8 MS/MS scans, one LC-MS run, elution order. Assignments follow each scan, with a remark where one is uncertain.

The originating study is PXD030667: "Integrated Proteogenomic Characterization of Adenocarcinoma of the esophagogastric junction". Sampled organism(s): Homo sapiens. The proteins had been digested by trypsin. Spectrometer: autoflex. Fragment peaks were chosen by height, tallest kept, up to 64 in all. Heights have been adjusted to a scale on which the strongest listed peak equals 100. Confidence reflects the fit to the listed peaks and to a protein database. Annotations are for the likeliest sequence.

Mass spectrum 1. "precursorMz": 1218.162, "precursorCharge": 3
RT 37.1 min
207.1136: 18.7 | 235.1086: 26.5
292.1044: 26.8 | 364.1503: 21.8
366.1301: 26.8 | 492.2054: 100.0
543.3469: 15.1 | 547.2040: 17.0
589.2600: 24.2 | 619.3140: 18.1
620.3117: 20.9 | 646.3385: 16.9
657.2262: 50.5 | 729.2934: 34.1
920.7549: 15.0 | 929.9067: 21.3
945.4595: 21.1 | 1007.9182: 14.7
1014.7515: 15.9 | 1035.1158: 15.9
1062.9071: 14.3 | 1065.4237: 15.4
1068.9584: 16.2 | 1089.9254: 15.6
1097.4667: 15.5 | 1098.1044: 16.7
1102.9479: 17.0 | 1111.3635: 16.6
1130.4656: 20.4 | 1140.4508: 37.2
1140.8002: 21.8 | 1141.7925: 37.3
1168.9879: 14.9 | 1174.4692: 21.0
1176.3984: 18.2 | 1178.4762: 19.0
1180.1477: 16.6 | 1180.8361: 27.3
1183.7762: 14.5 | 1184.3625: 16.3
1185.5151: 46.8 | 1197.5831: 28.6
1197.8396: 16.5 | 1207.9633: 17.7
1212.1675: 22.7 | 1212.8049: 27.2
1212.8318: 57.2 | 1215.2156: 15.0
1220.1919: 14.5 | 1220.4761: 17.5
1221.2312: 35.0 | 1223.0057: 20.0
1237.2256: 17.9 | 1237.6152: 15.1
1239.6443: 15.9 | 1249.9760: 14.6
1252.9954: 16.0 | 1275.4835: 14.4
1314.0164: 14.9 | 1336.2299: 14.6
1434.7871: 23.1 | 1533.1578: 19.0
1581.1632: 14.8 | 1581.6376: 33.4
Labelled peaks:
207.1136 → a2
235.1086 → b2
364.1503 → b3
492.2054 → b4
589.2600 → b5
646.3385 → y6
1130.4656 → y20++
1185.5151 → precursor-H3PO4+++
1212.1675 → precursor-H2O+++
1533.1578 → b29-H3PO4++
1581.1632 → y29++
Call: SFEQPSSEASVEDSNQADVKSDEET[+79.9663]DDGVDDLK, very weak, 25% / SFEQPSSEASVEDSNQADVKS[+79.9663]DEETDDGVDDLK, very weak, 20% / SFEQPSSEASVEDS[+79.9663]NQADVKSDEETDDGVDDLK, very weak, 5%

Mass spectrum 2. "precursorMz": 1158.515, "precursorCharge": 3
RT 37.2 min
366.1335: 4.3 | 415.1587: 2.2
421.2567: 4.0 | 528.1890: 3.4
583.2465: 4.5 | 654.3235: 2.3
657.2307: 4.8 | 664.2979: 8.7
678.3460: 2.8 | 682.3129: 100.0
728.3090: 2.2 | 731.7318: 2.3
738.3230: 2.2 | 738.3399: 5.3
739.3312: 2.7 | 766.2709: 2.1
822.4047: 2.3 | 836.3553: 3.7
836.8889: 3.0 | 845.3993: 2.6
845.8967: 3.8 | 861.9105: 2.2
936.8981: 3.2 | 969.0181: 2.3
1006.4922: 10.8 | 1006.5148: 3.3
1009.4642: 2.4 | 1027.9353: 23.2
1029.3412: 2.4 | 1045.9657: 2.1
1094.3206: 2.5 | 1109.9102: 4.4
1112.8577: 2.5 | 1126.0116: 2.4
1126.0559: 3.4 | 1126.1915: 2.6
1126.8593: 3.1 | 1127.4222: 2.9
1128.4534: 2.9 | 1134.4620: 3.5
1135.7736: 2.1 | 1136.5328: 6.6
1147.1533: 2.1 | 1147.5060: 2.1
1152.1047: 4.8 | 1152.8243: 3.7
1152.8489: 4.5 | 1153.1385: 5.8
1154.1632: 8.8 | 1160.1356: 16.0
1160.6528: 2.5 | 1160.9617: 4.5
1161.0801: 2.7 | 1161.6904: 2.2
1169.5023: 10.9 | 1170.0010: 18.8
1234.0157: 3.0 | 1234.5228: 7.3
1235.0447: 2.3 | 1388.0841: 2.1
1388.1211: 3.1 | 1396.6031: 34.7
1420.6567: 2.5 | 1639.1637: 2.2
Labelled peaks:
415.1587 → b5
421.2567 → y3
583.2465 → b7
654.3235 → a8
664.2979 → b8-H2O
678.3460 → y5
682.3129 → b8
822.4047 → y7
1006.4922 → y9
1027.9353 → y18++
1136.5328 → b12
1152.8489 → precursor-NH3+++
1169.5023 → y21++
1170.0010 → y21++ M+1
1388.0841 → y25-NH3++
1396.6031 → y25++
Call: GGQGDPAVPTQQPADPSTPEQQNS[+79.9663]PSGSEQFVR, moderate, 65% / GGQGDPAVPTQQPADPST[+79.9663]PEQQNSPSGSEQFVR, very weak, 15% / GGQGDPAVPTQQPADPS[+79.9663]TPEQQNSPSGSEQFVR, very weak, 10%

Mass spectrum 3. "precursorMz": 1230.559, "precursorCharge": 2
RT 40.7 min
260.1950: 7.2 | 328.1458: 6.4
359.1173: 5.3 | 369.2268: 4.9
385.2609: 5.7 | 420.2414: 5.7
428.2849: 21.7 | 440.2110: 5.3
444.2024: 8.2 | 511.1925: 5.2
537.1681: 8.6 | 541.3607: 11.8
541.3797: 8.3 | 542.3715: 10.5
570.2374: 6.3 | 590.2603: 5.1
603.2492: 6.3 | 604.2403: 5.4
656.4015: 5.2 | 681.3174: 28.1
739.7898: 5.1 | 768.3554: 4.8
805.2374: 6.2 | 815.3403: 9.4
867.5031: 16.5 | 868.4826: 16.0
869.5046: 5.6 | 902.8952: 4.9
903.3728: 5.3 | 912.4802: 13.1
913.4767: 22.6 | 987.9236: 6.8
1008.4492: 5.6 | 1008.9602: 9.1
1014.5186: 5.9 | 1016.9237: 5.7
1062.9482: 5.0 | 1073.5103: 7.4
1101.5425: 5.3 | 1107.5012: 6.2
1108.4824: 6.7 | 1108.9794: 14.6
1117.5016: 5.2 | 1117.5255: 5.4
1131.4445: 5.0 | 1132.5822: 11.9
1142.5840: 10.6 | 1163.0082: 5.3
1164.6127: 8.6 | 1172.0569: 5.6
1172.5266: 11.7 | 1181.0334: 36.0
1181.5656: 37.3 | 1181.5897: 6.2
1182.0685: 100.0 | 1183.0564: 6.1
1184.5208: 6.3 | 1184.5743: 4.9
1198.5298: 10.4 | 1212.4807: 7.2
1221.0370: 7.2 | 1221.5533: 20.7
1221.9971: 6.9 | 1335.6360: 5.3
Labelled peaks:
428.2849 → y4
440.2110 → int PNDI
444.2024 → b4
541.3797 → y5
656.4015 → y6
681.3174 → b7-H3PO4
867.5031 → y8
1008.9602 → y18++
1016.9237 → b18++
1107.5012 → y20-H2O++
1164.6127 → y11
1181.5656 → precursor-H3PO4++
1182.0685 → precursor-H3PO4++ M+1
1198.5298 → b11-H3PO4
1221.5533 → precursor-H2O++
Call: LDNTPAS[+79.9663]PPRS[+79.9663]PAEPNDIPIAK, strong, 85%

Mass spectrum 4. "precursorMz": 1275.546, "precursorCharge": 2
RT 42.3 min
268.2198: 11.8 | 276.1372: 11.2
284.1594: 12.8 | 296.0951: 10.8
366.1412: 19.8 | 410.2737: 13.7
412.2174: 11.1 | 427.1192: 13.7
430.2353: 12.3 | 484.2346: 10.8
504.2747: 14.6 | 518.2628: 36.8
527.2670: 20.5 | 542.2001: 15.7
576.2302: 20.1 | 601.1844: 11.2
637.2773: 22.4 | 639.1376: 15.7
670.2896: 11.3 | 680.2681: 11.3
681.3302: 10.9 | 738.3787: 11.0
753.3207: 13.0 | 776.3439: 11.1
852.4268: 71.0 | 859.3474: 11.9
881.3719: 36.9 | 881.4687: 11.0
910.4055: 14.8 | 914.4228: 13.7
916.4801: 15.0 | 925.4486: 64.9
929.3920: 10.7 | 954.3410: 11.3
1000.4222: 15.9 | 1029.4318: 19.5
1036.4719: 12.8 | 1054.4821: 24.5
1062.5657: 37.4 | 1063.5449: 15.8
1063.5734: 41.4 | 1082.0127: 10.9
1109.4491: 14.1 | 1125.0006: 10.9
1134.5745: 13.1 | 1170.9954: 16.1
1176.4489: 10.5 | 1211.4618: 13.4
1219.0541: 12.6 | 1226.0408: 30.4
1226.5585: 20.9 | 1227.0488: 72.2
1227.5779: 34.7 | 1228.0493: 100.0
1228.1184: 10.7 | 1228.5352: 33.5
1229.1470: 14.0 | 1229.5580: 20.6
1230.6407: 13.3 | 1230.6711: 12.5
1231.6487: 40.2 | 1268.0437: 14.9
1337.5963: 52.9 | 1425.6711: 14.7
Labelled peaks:
284.1594 → b3-H2O
412.2174 → b4-H2O
430.2353 → b4
527.2670 → y4
852.4268 → y7
859.3474 → b8-NH3
1062.5657 → y9
1063.5734 → y9 M+1
1125.0006 → y19++
1226.5585 → precursor-H3PO4++
1230.6711 → y11
Call: STLQDSDEYS[+79.9663]NPAPLPLDQHSR, very weak, 35% / STLQDSDEY[+79.9663]SNPAPLPLDQHSR, very weak, 25% / STLQDS[+79.9663]DEYSNPAPLPLDQHSR, very weak, 15% / S[+79.9663]TLQDSDEYSNPAPLPLDQHSR, very weak, 15%

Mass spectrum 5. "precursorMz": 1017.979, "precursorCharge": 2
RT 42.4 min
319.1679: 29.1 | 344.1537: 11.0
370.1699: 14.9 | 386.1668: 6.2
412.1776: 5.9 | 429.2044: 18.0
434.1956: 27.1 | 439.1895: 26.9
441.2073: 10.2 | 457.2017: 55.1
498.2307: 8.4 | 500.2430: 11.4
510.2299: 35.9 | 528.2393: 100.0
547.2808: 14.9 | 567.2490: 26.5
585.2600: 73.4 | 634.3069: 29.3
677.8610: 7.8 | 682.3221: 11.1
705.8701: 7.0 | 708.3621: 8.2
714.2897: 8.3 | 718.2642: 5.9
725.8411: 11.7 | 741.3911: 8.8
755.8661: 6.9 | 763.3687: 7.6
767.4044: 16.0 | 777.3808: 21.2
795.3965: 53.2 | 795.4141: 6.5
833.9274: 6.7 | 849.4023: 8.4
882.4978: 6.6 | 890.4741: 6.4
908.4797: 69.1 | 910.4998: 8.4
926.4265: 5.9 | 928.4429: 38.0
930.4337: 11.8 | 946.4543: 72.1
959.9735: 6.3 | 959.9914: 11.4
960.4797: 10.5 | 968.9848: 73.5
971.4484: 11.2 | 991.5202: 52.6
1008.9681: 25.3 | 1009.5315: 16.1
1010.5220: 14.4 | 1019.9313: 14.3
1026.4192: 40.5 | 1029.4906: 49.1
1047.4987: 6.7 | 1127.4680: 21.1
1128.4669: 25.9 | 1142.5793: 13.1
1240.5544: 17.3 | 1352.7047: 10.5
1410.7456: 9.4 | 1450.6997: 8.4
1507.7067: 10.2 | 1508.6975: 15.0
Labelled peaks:
319.1679 → y3
370.1699 → int PSGGA
386.1668 → b5
429.2044 → a6
434.1956 → y4
439.1895 → b6-H2O
441.2073 → int PSGGAA
457.2017 → b6
500.2430 → a7
510.2299 → b7-H2O
528.2393 → b7
547.2808 → y5
567.2490 → b8-H2O
585.2600 → b8
634.3069 → y6
725.8411 → y13++
767.4044 → a10
777.3808 → b10-H2O
795.3965 → b10
890.4741 → b11-H2O
908.4797 → b11
928.4429 → y9-H3PO4
968.9848 → precursor-H3PO4++
991.5202 → b12-H2O
1008.9681 → precursor-H2O++
1009.5315 → b12
1026.4192 → y9
1029.4906 → y10-H3PO4
1127.4680 → y10
1128.4669 → y10 M+1
1142.5793 → y11-H3PO4
1240.5544 → y11
1352.7047 → y13-H3PO4
1450.6997 → y13
1507.7067 → y14
1508.6975 → y14 M+1
Call: SPSGGAAGPLLTPS[+79.9663]QSLDGSR, strong, 85% / SPSGGAAGPLLTPSQS[+79.9663]LDGSR, very weak, 15%

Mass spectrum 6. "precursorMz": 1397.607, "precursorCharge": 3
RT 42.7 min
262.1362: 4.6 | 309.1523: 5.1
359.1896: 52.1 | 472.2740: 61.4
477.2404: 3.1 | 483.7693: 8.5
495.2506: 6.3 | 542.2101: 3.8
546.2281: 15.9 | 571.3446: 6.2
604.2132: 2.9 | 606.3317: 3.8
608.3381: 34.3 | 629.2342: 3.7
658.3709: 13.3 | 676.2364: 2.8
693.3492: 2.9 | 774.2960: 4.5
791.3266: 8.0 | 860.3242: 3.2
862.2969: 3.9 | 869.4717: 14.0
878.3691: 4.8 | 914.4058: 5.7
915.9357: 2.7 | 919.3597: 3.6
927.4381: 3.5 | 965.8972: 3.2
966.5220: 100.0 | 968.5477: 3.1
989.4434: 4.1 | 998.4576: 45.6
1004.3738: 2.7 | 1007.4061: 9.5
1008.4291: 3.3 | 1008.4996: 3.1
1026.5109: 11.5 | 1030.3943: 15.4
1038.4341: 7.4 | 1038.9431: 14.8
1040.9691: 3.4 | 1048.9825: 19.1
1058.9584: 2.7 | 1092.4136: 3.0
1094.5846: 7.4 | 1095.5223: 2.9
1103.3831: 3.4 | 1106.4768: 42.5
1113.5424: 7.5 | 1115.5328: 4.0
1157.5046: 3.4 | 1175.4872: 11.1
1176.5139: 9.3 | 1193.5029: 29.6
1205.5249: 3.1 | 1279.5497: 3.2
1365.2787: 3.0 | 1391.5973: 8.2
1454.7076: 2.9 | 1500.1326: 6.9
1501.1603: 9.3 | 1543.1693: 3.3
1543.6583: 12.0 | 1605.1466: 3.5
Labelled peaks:
262.1362 → y2
309.1523 → int PPN
359.1896 → y3
472.2740 → y4
483.7693 → y9++
542.2101 → int PAEED
546.2281 → b5
571.3446 → y5
606.3317 → b7-H3PO4
608.3381 → int PPNSVL
658.3709 → y6
693.3492 → b8-H3PO4
791.3266 → b8
869.4717 → y8
878.3691 → b9
914.4058 → y17++
966.5220 → y9
989.4434 → y19-H2O++
998.4576 → y19++
1007.4061 → b10
1008.4996 → b11-H3PO4
1048.9825 → y20++
1094.5846 → y10
1095.5223 → b12-H3PO4
1106.4768 → b11
1175.4872 → b12-H2O
1193.5029 → b12
1205.5249 → y23-H2O++
1391.5973 → precursor-H2O+++
1454.7076 → y14
1543.1693 → y29++
Call: APT[+79.9663]PVSASSEVSPESQEDSETPAEEDSGSEQPPNSVLPDK, moderate, 75% / APTPVS[+79.9663]ASSEVSPESQEDSETPAEEDSGSEQPPNSVLPDK, very weak, 10%

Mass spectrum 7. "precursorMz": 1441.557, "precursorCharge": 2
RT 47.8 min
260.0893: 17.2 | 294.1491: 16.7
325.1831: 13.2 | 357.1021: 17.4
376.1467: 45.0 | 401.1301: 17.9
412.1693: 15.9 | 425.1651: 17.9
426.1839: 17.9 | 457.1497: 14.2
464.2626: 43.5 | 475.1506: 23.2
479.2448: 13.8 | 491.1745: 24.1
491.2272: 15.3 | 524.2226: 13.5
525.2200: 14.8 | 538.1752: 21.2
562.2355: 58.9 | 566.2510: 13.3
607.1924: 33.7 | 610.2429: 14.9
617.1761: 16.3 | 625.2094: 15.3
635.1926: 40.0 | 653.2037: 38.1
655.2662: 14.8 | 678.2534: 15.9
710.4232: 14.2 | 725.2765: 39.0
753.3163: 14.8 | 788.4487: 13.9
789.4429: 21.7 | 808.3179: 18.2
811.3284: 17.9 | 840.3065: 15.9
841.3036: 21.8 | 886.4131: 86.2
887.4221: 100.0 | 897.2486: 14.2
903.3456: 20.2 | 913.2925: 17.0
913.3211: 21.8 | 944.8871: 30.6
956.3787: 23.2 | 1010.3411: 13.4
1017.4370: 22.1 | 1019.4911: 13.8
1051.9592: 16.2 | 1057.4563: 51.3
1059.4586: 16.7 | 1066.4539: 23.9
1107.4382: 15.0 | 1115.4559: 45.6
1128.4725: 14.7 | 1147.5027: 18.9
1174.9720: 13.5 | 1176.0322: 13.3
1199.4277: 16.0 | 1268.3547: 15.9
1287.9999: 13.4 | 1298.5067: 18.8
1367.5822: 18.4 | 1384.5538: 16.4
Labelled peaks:
260.0893 → a3
325.1831 → int PQV
357.1021 → b4-H2O
376.1467 → int YDP
464.2626 → y4-H3PO4
491.1745 → int DPYD
538.1752 → b5
562.2355 → y4
625.2094 → a6
635.1926 → b6-H2O
653.2037 → b6
725.2765 → int PYDFSD
753.3163 → y12++
886.4131 → y7
913.3211 → b8
1010.3411 → b9-H2O
1066.4539 → y18-H3PO4++
1115.4559 → y18++
Call: DGDSYDPYDFSDTEEEMPQVHT[+79.9663]PK, strong, 90%

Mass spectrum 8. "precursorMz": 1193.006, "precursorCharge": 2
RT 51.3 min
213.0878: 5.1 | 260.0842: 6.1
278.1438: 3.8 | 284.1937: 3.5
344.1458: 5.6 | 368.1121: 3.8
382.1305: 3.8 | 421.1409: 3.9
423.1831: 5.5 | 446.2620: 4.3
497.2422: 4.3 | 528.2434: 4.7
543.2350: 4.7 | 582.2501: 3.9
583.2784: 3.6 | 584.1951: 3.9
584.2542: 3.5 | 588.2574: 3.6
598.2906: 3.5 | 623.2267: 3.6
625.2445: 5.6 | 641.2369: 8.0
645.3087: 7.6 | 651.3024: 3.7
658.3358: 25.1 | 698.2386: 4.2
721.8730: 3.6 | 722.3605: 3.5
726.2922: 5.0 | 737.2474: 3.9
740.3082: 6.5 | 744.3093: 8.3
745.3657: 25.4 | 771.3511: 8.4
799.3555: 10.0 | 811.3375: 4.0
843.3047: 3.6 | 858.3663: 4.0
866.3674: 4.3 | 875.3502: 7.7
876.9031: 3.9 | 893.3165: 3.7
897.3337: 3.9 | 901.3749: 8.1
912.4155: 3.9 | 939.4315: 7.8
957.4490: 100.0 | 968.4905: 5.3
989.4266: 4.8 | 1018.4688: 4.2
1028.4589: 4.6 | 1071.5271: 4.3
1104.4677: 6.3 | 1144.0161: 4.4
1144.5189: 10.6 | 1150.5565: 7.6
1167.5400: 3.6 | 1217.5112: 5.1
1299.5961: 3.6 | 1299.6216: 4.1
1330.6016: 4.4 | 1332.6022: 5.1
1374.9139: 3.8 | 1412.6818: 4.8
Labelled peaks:
213.0878 → int PD
260.0842 → int DSG
344.1458 → int DEV
446.2620 → y4
641.2369 → int PDSPDE
658.3358 → y6
698.2386 → b6
744.3093 → b8-H3PO4
745.3657 → y7
875.3502 → b9-H3PO4
939.4315 → y9-H2O
957.4490 → y9
1144.0161 → precursor-H3PO4++
1144.5189 → precursor-H3PO4++ M+1
1167.5400 → y11-NH3
1217.5112 → b12-H3PO4
1299.5961 → y12
1330.6016 → b13-H3PO4
1412.6818 → y13
Call: NSTLS[+79.9663]DSGMIDNLPDSPDEVAK, weak, 45% / NSTLSDS[+79.9663]GMIDNLPDSPDEVAK, very weak, 15% / NS[+79.9663]TLSDSGMIDNLPDSPDEVAK, very weak, 15% / NST[+79.9663]LSDSGMIDNLPDSPDEVAK, very weak, 15%